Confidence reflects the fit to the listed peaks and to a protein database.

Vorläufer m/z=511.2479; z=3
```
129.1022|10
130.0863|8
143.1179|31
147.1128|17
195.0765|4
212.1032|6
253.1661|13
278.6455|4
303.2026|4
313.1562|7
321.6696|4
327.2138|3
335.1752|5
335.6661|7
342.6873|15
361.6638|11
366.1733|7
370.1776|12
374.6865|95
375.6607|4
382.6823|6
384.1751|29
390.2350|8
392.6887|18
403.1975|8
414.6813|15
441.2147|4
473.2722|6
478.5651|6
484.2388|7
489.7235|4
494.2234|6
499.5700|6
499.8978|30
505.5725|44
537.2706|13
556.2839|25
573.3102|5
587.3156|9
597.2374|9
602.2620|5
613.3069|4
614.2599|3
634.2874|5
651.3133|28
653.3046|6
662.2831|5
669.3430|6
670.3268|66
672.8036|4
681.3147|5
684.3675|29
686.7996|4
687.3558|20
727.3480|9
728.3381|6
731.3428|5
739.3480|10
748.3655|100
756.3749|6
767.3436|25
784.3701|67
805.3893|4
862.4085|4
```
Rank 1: [Carbamidomethyl]-IRNDNNPNM[Oxidation]SGVK (confidence 0.80) or none of these (confidence 0.20)
Annotated peaks: 147.1128 y_1; 303.2026 y_3; 390.2350 y_4; 537.2706 y_5; 651.3133 y_6; 748.3655 y_7; 374.6865 y_7^2+; 862.4085 y_8; 681.3147 y_12^2+; 327.2138 b_2; 556.2839 b_4; 278.6455 b_4^2+; 670.3268 b_5; 335.6661 b_5^2+; 784.3701 b_6; 392.6887 b_6^2+; 441.2147 b_7^2+; 129.1022 y_1-H2O; 130.0863 y_1-NH3; 473.2722 y_5-CH4SO; 587.3156 y_6-CH4SO; 634.2874 y_6-NH3; 684.3675 y_7-CH4SO; 731.3428 y_7-NH3; 342.6873 y_7-CH4SO^2+; 366.1733 y_7-NH3^2+; 672.8036 y_12-NH3^2+; 653.3046 b_5-NH3; 767.3436 b_6-NH3; 384.1751 b_6-NH3^2+; 489.7235 b_8-NH3^2+; 143.1179 a_1; 756.3749 a_6; 505.5725 p-NH3^3+; 212.1032 NP internal; 602.2620 PNM[Oxidation]SGV internal

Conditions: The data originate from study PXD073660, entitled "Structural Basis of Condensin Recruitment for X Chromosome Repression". The biological source of the sample is Caenorhabditis elegans. Conditions of this sample: treatment: BS3 cross-linking; dose: 0.5 mM BS3; extract: in-gel trypsin digest of cross-linked bands. The sample was digested using trypsin. The measurements were made on Orbitrap Ascend.